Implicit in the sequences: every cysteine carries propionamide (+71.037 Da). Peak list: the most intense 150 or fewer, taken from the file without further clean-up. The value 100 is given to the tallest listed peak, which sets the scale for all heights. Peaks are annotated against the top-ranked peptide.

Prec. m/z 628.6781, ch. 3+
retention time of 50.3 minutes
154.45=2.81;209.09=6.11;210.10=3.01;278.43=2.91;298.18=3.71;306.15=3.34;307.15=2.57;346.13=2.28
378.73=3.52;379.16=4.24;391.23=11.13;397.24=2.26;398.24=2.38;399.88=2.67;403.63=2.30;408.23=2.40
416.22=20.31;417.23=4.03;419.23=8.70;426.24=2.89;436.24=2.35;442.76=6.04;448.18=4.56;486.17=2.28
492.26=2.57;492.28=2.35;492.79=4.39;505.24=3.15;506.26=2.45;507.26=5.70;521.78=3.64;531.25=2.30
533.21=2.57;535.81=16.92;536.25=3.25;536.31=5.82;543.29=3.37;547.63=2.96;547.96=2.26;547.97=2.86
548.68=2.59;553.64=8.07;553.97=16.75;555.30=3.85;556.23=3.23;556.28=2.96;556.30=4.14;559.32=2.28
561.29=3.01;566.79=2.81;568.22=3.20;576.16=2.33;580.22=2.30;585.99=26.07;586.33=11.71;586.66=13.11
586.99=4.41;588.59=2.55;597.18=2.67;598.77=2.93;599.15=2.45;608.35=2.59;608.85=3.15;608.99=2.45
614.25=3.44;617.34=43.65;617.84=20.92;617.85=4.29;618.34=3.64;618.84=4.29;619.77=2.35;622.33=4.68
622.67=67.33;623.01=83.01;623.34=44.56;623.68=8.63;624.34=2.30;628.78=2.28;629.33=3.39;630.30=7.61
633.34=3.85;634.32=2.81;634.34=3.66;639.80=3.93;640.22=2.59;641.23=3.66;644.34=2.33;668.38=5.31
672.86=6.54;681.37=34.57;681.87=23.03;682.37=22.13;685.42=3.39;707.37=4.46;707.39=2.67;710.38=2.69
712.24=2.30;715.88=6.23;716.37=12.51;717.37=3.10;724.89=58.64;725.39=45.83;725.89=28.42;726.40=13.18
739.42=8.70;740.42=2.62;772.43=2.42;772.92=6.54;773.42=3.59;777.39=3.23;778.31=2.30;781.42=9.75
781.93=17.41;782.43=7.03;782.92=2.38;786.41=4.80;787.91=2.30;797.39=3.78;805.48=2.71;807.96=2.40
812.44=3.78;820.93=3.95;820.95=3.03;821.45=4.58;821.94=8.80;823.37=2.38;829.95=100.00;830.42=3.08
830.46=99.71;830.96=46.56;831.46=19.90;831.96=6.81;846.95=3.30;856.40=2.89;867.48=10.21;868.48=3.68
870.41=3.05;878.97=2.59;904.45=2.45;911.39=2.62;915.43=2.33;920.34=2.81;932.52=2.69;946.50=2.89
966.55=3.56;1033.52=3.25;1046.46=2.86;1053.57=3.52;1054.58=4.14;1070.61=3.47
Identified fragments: [(416.22, "y4"), (378.73, "y7^2 +ALR"), (442.76, "y8^2 +Q"), (1070.61, "y10 +SV"), (535.81, "y10^2"), (617.34, "y11^2 +Y"), (681.37, "y12^2 +Q"), (724.89, "y13^2 +S"), (781.42, "y14^2 +L"), (829.95, "y15^2 +P"), (553.64, "y15^3"), (585.99, "y16^3 +P"), (555.30, "y5-NH3"), (668.38, "y6-NH3"), (739.42, "y7-NH3"), (867.48, "y8-NH3"), (966.55, "y9-NH3"), (1053.57, "y10-NH3"), (672.86, "y12-NH3^2"), (715.88, "y13-H2O^2"), (716.37, "y13-NH3^2"), (772.43, "y14-H2O^2"), (772.92, "y14-NH3^2"), (820.95, "y15-H2O^2"), (821.45, "y15-NH3^2"), (209.09, "b2-NH3"), (306.15, "b3-NH3"), (419.23, "b4-NH3"), (506.26, "b5-NH3"), (633.34, "b6-H2O"), (634.32, "b6-NH3"), (797.39, "b7-NH3"), (846.95, "b16-NH3^2"), (622.67, "precursor-H2O^3"), (298.18, "internal PLS"), (417.23, "y4 13C"), (536.31, "y10^2 13C"), (586.33, "y16^3 13C"), (586.66, "y16^3 13C2"), (586.99, "y16^3 13C3"), (617.84, "y11^2 13C"), (618.34, "y11^2 13C2"), (618.84, "y11^2 13C3"), (623.01, "precursor-H2O^3 13C"), (623.34, "precursor-H2O^3 13C2"), (623.68, "precursor-H2O^3 13C3"), (681.87, "y12^2 13C"), (682.37, "y12^2 13C2"), (725.39, "y13^2 13C"), (725.89, "y13^2 13C2"), (726.40, "y13^2 13C3"), (740.42, "y7-NH3 13C"), (773.42, "y14-NH3^2 13C"), (830.46, "y15^2 13C"), (830.96, "y15^2 13C2"), (831.46, "y15^2 13C3"), (868.48, "y8-NH3 13C"), (1054.58, "y10-NH3 13C")]
Plausible peptides:
1. QPPLSQYSVQALRPGSR (0.99)
PTMs: none
Elemental formula: C82H134N26O25
Calculated monoisotopic mass: 1883.0013 Da
Error: +5.9 ppm
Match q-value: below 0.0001
Protein: Tenascin-R (TNR, Q92752)
Residues: 553-569
Species: Homo sapiens
Peptide ends: one end was not made by the enzyme

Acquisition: Sample: Homo sapiens. Conditions of this sample: material: cerebral cortex; clinical group: Alzheimer disease; extract: sarkosyl-insoluble fraction. The protease here was trypsin. Which instrument? timsTOF Pro.